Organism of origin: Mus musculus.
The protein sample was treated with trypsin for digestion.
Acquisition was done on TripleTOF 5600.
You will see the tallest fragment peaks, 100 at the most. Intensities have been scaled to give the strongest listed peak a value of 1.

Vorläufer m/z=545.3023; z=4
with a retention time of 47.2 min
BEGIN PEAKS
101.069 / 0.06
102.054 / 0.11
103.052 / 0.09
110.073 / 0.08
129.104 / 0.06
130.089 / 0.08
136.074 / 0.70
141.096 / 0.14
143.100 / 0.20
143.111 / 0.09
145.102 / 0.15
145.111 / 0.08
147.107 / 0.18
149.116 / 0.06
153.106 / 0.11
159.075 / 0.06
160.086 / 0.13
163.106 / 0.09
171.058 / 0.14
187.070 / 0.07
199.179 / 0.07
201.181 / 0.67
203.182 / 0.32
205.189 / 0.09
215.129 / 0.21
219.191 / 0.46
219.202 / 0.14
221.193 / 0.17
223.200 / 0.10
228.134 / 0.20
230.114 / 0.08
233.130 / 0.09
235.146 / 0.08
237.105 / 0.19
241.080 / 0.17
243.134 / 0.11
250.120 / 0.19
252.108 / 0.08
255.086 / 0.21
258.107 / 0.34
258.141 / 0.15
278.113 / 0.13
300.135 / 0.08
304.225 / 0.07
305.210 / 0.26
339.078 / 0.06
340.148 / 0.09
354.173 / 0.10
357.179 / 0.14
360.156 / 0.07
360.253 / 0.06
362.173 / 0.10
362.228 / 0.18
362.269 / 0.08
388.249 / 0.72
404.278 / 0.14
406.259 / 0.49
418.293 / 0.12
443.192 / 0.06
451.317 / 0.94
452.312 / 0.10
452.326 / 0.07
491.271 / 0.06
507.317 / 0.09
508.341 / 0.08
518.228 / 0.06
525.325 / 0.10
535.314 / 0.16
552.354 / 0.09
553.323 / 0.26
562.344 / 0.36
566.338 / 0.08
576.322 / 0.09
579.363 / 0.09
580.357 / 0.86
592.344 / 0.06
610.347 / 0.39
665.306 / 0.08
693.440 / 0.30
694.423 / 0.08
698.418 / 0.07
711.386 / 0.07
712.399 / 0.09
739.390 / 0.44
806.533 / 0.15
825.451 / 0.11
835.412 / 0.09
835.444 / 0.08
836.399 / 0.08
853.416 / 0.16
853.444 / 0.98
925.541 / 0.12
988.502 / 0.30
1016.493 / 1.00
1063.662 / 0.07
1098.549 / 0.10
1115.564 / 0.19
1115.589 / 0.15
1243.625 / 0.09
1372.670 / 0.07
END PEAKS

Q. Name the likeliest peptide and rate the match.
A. [iTRAQ8plex]-TFGENYVQELLEK[iTRAQ8plex] [99%]

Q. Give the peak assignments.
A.
m/z 102.054: immonium E
m/z 136.074: immonium Y
m/z 159.075: internal GE-CO
m/z 187.070: internal GE
m/z 228.134: internal VQ
m/z 230.114: internal QE-CO
m/z 243.134: internal EL
m/z 250.120: internal NY-CO
m/z 258.107: internal QE
m/z 278.113: internal NY
m/z 305.210: tag ion
m/z 406.259: b(1)
m/z 451.317: y(1)
m/z 525.325: a(2)
m/z 535.314: b(2)-H2O
m/z 553.323: b(2)
m/z 562.344: y(2)-H2O
m/z 580.357: y(2)
m/z 592.344: b(3)-H2O
m/z 610.347: b(3)
m/z 693.440: y(3)
m/z 739.390: b(4)
m/z 806.533: y(4)
m/z 835.412: b(5)-H2O
m/z 836.399: b(5)-NH3
m/z 853.444: b(5)
m/z 988.502: a(6)
m/z 1016.493: b(6)
m/z 1098.549: b(7)-NH3
m/z 1115.564: b(7)
m/z 1243.625: b(8)
m/z 1372.670: b(9)

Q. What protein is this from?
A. Pyridoxal phosphate homeostasis protein (Plpbp, Q9Z2Y8), residues 64 to 76.